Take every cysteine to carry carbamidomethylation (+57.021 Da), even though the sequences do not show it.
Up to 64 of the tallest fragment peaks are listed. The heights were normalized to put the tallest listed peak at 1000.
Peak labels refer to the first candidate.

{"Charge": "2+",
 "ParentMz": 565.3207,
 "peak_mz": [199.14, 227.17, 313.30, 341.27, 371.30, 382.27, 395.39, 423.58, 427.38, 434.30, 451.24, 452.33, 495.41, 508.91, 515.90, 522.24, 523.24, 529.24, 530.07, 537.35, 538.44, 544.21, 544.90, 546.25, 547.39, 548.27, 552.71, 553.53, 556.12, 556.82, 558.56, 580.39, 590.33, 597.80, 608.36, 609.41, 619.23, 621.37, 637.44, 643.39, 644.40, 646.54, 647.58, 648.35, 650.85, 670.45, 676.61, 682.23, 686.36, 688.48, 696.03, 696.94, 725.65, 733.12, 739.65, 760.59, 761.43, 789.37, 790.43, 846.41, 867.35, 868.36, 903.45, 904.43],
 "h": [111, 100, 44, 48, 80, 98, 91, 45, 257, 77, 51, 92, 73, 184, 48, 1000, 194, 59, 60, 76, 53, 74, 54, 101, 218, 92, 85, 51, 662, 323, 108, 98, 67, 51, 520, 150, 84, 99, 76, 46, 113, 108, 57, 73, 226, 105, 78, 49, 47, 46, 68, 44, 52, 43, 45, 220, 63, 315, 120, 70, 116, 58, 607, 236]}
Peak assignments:
* 199.14 = a2
* 227.17 = b2
* 313.30 = a4
* 341.27 = b4
* 395.39 = y7 2+
* 452.33 = y9 2+
* 508.91 = y10 2+
* 522.24 = y4
* 523.24 = y4 isotope
* 556.12 = parent-H2O 2+
* 580.39 = a7
* 590.33 = b7-H2O
* 608.36 = b7
* 609.41 = b7 isotope
* 621.37 = y5
* 789.37 = y7
* 790.43 = y7 isotope
* 846.41 = y8
* 903.45 = y9
* 904.43 = y9 isotope
Rank 1: LLGGPAVPYSR (near certain, 99%)
PTMs: none; Calculated mass: 1128.6291 Da; Mass error: -2.0 ppm; Share of listed intensity explained: 55%; Cleavages seen: 6 of 10; Residues the ladder does not order: P5-A6, P8-R11

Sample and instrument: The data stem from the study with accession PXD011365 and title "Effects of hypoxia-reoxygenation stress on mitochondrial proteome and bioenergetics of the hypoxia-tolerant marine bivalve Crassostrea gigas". Organism of origin: Magallana gigas. Sample details: material: gill mitochondria; extract: phosphoprotein-enriched mitochondrial proteins. Digested with trypsin. The fragment scans are low resolution (about ±0.5 m/z).